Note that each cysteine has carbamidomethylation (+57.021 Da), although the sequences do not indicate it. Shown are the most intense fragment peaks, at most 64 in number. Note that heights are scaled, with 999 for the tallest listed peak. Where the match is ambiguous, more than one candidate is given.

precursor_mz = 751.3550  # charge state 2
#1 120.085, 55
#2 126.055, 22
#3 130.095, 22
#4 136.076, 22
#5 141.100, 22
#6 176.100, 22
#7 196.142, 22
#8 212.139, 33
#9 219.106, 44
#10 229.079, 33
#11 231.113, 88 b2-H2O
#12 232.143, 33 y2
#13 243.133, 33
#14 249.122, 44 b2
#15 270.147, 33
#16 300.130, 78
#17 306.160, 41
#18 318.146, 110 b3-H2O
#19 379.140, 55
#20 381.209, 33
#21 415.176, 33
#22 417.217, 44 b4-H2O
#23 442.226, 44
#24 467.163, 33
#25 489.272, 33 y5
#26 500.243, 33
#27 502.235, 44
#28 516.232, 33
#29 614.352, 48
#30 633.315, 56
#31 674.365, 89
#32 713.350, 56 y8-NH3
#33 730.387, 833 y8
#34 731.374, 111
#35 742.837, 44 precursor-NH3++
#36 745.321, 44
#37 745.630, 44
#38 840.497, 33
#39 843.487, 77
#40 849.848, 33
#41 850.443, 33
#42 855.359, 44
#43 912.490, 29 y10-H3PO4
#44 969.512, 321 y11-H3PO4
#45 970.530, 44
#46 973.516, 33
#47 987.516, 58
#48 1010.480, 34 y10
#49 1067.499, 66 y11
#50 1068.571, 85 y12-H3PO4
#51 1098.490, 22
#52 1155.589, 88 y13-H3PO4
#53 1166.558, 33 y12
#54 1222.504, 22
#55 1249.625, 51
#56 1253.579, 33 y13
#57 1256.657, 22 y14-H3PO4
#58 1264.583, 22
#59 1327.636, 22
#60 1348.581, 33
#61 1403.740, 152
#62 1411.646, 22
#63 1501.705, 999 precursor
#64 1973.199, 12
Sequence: FTSVGS[Phospho]LPSGGLSGR
ID confidence: firm
Modifications: phosphorylation on S6 | Calculated monoisotopic mass: 1500.6974 Da | Precursor mass error: -1.3 ppm | Matched intensity: 61% | Residues the ladder does not order: F1-T2, S6-L7, P8-G10, G11-S13, G14-R15

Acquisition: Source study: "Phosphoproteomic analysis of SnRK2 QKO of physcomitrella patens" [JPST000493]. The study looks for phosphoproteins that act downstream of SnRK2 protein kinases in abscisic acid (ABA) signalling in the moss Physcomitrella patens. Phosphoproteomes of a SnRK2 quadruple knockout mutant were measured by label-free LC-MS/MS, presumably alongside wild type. The sample: organism: Physcomitrella patens. Proteolysis: trypsin. Analysis was carried out on TripleTOF 5600.